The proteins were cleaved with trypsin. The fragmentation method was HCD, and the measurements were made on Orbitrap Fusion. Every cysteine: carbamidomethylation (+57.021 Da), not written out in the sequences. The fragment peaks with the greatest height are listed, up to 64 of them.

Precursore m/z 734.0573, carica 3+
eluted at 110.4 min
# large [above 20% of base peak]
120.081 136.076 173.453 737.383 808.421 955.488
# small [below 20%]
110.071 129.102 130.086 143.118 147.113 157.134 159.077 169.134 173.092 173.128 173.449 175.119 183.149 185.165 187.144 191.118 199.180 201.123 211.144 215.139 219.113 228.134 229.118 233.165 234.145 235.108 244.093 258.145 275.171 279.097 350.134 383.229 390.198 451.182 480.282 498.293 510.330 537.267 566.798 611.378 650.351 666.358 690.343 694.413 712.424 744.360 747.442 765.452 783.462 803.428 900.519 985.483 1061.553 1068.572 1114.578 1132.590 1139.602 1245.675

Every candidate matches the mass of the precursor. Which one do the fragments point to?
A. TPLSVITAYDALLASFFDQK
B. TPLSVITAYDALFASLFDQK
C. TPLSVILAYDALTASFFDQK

TPLSVITAYDALFASLFDQK, candidate B. Matches (b and y ions) = 14 for A, 17 for B and 6 for C.

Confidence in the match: 98%
Ions assigned:
mz,ion
120.081,imm. F
129.102,y1-H2O
130.086,y1-NH3
136.076,imm. Y
147.113,y1
159.077,int. AS
173.092,int. TA
173.128,int. LS-CO
183.149,int. PL-CO
187.144,int. IT-CO
191.118,int. FA-CO
201.123,int. LS
211.144,int. PL
215.139,int. IT
219.113,int. FA
235.108,int. AY
244.093,int. DQ
258.145,y2-NH3
275.171,y2
279.097,int. YD
350.134,int. AYD
390.198,y3
451.182,int. TAYD
480.282,b5-H2O
498.293,b5
510.330,int. PLSVI
537.267,y4
611.378,b6
650.351,y5
694.413,b7-H2O
712.424,b7
737.383,y6
765.452,b8-H2O
783.462,b8
808.421,y7
955.488,y8
1061.553,b10
1068.572,y9
1114.578,b11-H2O
1132.590,b11
1139.602,y10
1245.675,b12